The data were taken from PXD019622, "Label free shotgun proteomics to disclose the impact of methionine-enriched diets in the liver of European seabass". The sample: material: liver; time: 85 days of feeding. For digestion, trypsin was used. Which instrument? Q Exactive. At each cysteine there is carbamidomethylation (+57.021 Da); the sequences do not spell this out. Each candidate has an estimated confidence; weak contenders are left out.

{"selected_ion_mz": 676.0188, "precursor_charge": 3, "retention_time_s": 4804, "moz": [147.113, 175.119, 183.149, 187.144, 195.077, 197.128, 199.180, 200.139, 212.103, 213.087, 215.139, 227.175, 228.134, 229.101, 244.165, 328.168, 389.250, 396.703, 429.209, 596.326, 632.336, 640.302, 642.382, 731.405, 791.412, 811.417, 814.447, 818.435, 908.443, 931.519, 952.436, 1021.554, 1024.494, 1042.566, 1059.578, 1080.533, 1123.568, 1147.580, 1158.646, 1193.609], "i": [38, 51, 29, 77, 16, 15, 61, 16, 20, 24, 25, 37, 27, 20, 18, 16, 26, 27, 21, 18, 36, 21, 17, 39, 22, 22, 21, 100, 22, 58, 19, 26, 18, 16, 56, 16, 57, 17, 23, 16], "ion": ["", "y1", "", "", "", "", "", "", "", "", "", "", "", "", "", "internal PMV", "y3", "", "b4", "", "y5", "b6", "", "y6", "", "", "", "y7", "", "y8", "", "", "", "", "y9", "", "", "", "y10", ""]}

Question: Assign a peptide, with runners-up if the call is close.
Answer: GNKEPNPMVQLSVQDITR
Estimated confidence: 99%
Other possibilities: none close

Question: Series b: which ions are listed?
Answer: b4 and b6.

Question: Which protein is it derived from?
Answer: Extended synaptotagmin-1 (esyt1b, A0A8C4HT70), residues 487 to 504.